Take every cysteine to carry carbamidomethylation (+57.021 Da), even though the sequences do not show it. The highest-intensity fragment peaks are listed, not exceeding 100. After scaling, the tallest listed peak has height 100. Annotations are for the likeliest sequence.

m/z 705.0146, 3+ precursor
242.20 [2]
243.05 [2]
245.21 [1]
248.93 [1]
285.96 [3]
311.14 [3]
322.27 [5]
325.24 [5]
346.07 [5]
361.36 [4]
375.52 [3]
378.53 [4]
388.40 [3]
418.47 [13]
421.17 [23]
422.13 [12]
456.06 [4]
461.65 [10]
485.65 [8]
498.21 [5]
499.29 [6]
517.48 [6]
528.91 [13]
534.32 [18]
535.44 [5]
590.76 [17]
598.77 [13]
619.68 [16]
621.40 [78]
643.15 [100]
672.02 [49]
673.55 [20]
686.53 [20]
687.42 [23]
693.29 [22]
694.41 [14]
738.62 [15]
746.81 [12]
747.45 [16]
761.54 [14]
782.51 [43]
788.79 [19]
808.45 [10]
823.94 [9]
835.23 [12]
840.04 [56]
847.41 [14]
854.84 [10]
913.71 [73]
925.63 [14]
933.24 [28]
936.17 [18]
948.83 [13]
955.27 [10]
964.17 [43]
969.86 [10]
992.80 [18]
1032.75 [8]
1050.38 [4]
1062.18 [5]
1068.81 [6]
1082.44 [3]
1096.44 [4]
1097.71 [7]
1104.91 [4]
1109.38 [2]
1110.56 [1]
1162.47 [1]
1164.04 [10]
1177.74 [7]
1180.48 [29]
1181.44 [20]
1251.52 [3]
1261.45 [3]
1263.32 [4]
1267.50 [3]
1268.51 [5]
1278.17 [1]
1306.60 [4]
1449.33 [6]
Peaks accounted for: y17 3+ (643.15), y5 (621.40), y16 2+ (913.71), y15 2+ (840.04), y14 2+ (782.51), y17 2+ (964.17), y10 (1180.48), b9 (933.24), y3 (421.17), y10 isotope (1181.44), y4 (534.32), y8 (936.17), y10 2+ (590.76), y13 2+ or b14-NH3 2+ (738.62), b16 2+ (847.41), y7 2+ (418.47), y7 (835.23), b14 2+ (746.81), b18 2+ (969.86), y4 isotope (535.44), y2 (322.27), y5 2+ (311.14), b12-NH3 (1261.45)
Proposed peptide: SVTM[Oxidation]DSAPKPFTDVSIVM[Oxidation]R [confident]
Modifications: oxidation on M4 and oxidation on M18
Formula: C90H149N23O31S2
Mass error: -0.5 ppm
Cleavages seen: 12 of 18
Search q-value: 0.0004
Observed mass: 2112.022 Da

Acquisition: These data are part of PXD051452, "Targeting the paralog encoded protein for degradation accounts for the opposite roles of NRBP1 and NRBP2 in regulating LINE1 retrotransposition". Origin (species): Homo sapiens. Conditions of this sample: strain: MCF-7; material: cells; extract: immunoprecipitate, in-gel trypsin digest. Proteolysis was carried out with trypsin. Expect fragment mass errors of up to 0.5 m/z.